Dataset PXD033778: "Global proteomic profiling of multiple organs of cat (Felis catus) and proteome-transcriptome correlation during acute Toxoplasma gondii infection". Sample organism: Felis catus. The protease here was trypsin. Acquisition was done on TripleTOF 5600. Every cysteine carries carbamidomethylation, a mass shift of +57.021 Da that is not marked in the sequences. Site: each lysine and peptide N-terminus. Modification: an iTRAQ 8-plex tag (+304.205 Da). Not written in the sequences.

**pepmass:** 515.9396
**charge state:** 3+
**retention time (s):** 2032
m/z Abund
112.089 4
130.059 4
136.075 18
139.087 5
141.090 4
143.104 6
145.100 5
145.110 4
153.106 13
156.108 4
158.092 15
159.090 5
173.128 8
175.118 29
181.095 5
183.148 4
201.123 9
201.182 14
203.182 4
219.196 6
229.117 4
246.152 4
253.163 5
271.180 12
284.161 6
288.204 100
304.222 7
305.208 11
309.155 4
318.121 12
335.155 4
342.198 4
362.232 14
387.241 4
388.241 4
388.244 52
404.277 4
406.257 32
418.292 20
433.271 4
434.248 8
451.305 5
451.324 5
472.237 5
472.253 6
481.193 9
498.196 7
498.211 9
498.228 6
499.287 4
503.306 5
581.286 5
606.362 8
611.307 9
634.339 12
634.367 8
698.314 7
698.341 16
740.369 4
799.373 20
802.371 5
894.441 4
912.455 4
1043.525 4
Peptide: TPMLTSIYCR
Match probability: 99%
Lower-ranked matches: -
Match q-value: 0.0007
Organism: Felis catus
Neutral mass: 1544.797 Da
Order not fixed by the main ion series: none
Marked peaks: 136.075 imm Y, 158.092 y1-NH3, 175.118 y1, 318.121 y2-NH3, 335.155 y2, 406.257 b1, 481.193 y3-NH3, 498.211 y3, 503.306 b2, 606.362 a3, 611.307 y4, 698.341 y5, 799.373 y6, 894.441 y7-H2O, 912.455 y7